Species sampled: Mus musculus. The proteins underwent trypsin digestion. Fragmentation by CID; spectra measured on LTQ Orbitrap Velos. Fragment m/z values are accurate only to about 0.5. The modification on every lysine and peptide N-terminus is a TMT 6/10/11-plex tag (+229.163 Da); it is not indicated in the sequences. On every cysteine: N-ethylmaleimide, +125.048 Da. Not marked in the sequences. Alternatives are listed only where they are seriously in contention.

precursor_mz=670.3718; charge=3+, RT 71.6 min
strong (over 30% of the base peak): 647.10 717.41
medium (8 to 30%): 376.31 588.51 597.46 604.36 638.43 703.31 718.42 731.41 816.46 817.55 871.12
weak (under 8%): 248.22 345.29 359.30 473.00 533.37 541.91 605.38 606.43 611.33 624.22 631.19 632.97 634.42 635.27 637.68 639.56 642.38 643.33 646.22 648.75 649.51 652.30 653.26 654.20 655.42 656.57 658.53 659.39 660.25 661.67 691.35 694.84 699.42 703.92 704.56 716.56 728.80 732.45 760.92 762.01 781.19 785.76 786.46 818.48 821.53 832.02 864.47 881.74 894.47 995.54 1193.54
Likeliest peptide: ALM[Oxidation]GLYNGQVLCK
Assignment confidence: confident
Elemental formula: C84[13C]8H151N19[15N]2O24S2; Precursor mass error: +2.2 ppm; Matched intensity: 57%; Bonds covered: 6 of 12; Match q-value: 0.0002; Organism: Mus musculus; Residues the ladder does not order: A1-L5, N7-Q9
Identified fragments: 376.31 [y1+], 604.36 [y2+], 717.41 [y3+], 816.46 [y4+], 731.41 [b5+], 894.47 [b6+], 1193.54 [b9+], 597.46 [b9++], 647.10 [b10++], 703.31 [b11++], 699.42 [y3-H2O+], 588.51 [b9-H2O++], 605.38 [y2+ 13C], 718.42 [y3+ 13C], 732.45 [b5+ 13C]